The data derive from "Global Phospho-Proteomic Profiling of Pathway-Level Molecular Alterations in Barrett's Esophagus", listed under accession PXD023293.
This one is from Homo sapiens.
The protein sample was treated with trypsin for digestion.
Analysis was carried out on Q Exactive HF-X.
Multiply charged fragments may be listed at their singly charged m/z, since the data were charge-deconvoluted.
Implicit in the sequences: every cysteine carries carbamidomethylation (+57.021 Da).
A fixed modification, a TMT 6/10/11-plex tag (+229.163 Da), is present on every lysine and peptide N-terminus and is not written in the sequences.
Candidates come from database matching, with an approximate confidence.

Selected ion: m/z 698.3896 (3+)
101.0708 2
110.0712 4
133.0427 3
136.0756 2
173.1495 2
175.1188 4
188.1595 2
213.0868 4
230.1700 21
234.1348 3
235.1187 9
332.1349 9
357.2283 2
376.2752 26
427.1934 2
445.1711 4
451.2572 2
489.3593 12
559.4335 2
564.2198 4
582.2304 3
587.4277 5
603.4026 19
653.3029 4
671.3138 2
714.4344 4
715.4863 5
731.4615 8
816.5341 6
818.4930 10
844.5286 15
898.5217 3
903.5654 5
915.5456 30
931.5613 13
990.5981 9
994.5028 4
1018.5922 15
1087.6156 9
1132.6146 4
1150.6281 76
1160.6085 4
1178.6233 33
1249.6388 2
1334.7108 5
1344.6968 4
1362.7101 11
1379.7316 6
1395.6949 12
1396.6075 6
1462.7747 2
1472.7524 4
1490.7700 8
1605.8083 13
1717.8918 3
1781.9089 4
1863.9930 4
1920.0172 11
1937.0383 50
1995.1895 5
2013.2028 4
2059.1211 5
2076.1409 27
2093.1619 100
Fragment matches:
m/z 376.2752: y1
m/z 489.3593: y2
m/z 603.4026: y3
m/z 731.4615: y4
m/z 818.4930: y5
m/z 915.5456: y6
m/z 1249.6388: y9
m/z 587.4277: b1
m/z 715.4863: b2
m/z 844.5286: b3
m/z 931.5613: b4
m/z 1018.5922: b5
m/z 1178.6233: b6
m/z 1362.7101: b8
m/z 1490.7700: b9
m/z 1717.8918: b11
m/z 714.4344: y4-NH3
m/z 898.5217: y6-NH3
m/z 1160.6085: b6-H2O
m/z 1344.6968: b8-H2O
m/z 1472.7524: b9-H2O
m/z 559.4335: a1
m/z 816.5341: a3
m/z 903.5654: a4
m/z 990.5981: a5
m/z 1150.6281: a6
m/z 1334.7108: a8
m/z 1462.7747: a9
m/z 2093.1619: p
m/z 427.1934: internal PSQN
m/z 101.0708: imm(Q)
m/z 133.0427: imm(C(cam))
m/z 230.1700: intact tag
Potential peptides: {"KQESSCPSQNLK": "very strong"}
Chemical formula: C80[13C]12H156N21[15N]3O28S; Monoisotopic mass: 2092.1555 Da; Precursor error: -4.1 ppm; Intensity explained: 68%; Cleavages seen: 11 of 11; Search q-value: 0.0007; Protein's organism: Homo sapiens; Measured neutral mass: 2092.147 Da; Order taken from the database: none